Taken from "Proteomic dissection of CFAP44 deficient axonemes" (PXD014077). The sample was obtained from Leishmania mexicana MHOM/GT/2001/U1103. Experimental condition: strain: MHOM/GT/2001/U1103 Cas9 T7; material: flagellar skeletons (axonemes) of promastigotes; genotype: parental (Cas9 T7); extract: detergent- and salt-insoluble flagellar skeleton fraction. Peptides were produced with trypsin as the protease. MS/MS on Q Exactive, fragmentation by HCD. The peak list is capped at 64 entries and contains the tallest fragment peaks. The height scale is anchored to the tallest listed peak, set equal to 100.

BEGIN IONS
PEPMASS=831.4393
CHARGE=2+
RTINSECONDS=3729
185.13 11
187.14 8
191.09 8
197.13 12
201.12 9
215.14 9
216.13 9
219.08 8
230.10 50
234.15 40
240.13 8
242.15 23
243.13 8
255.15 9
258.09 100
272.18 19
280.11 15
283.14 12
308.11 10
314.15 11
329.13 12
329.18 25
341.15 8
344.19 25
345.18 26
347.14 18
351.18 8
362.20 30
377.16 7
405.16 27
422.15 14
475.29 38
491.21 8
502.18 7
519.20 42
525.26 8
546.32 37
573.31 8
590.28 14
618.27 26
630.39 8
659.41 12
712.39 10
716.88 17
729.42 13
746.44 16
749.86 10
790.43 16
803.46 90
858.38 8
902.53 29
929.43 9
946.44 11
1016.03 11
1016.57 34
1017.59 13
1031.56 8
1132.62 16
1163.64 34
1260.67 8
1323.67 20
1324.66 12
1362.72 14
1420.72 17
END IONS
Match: GLAPC[Carbamidomethyl]FNVGSLALQSK
Est. probability: 0.99
Mods: carbamidomethylation on C5 | Chemical formula: C73H120N20O22S | Share of listed intensity explained: 67% | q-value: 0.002 | Species: Leishmania mexicana | Precursor neutral mass: 1660.864 Da | Residues whose order the peaks leave open: G1-A3, S15-K16
Peak labels:
- LA internal, 185.13
- SL internal, 201.12
- y2-H2O, 216.13
- PC[Carbamidomethyl]-CO internal, 230.10
- y2, 234.15
- b3, 242.15
- PC[Carbamidomethyl] internal, 258.09
- C[Carbamidomethyl]F-CO internal, 280.11
- C[Carbamidomethyl]F internal, 308.11
- APC[Carbamidomethyl] internal, 329.13
- LQS internal, 329.18
- y3-H2O, 344.19
- y3-NH3, 345.18
- y3, 362.20
- PC[Carbamidomethyl]F internal, 405.16
- C[Carbamidomethyl]FN internal, 422.15
- y4, 475.29
- PC[Carbamidomethyl]FN internal, 519.20
- y5, 546.32
- y6, 659.41
- y7-NH3, 729.42
- y7, 746.44
- y8, 803.46
- y9, 902.53
- y10, 1016.57
- y11, 1163.64
- y12, 1323.67
- y13, 1420.72